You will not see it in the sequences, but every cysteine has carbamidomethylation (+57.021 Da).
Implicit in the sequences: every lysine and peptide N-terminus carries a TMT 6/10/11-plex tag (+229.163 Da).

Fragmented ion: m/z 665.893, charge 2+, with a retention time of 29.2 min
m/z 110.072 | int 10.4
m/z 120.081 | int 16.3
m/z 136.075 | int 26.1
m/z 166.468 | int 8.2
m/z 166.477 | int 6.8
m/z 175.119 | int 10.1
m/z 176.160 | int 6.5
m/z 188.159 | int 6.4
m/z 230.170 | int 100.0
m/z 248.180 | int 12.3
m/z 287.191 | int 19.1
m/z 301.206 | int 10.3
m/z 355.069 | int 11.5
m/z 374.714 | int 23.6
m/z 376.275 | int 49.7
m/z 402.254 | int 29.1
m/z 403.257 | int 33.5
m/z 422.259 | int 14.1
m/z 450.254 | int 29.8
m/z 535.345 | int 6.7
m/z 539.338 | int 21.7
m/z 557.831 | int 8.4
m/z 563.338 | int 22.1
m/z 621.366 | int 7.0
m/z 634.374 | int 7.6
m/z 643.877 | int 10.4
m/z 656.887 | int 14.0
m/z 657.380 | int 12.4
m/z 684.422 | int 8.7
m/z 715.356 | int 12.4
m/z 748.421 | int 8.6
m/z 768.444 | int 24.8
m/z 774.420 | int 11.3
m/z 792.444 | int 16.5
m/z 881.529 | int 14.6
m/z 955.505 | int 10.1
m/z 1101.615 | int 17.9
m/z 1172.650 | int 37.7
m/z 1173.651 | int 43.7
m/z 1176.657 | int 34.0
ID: GYLTQYK
How sure: 99%
Elemental formula: C57[13C]8H101N11[15N]2O16
Explained intensity: 49%
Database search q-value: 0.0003
Observed mass: 1329.771 Da
Stretches of unproven order: T4-Q5
Peaks accounted for: 230.170 cleaved tag; 376.275 y1+; 450.254 b2+; 136.075 imm(Y); 768.444 y4+; 563.338 b3+; 539.338 y2+; 287.191 b1+; 792.444 b5+; 881.529 y5+; 422.259 a2+; 656.887 parent-H2O++; 657.380 parent-NH3++; 955.505 b6+; 535.345 a3+

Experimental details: The sample was obtained from Oceanidesulfovibrio marinus. Sample conditions: run type: fraction series; strain: CS1; material: cells. Enzyme used for proteolysis: trypsin. Instrument: Q Exactive Plus, HCD.